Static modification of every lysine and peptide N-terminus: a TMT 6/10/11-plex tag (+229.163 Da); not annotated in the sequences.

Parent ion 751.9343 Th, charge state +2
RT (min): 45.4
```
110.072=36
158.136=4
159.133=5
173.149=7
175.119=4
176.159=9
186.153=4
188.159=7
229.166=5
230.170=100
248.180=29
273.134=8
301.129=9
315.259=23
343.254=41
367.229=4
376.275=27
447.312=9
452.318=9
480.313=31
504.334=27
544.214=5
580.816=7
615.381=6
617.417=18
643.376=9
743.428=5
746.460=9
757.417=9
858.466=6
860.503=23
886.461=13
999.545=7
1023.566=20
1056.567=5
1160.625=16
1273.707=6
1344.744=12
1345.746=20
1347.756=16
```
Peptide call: LHYNELGAK (confidence 0.99)
Modified residues: only the fixed ones; Molecular formula: C63[13C]8H113N15[15N]2O18; Theoretical neutral mass: 1501.8659 Da; Error: -7.9 ppm; Intensity explained: 78%; Cleavages seen: 8 of 8; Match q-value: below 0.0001; Taxon: Equus caballus
Interpreted peaks: 110.072 (H immonium) | 230.170 (whole tag) | 273.134 (internal HY-CO) | 301.129 (internal HY) | 315.259 (a1) | 343.254 (b1) | 376.275 (y1) | 447.312 (y2) | 452.318 (a2) | 480.313 (b2) | 504.334 (y3) | 544.214 (internal HYNE) | 580.816 (y8(2+)) | 615.381 (a3) | 617.417 (y4) | 643.376 (b3) | 743.428 (parent-NH3(2+)) | 746.460 (y5) | 757.417 (b4) | 858.466 (a5) | 860.503 (y6) | 886.461 (b5) | 999.545 (b6) | 1023.566 (y7) | 1056.567 (b7) | 1160.625 (y8)

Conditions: The analysed material came from Equus caballus. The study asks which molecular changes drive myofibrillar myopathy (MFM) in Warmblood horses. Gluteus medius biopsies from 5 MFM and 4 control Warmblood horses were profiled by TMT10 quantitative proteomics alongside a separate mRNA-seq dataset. Sample details: strain: Warmblood; material: gluteus medius muscle; mixed groups: myofibrillar myopathy and control horses in one TMT10 set; extract: RIPA buffer protein extract, tryptic peptides. Peptides were produced with trypsin as the protease. Run on Q Exactive HF.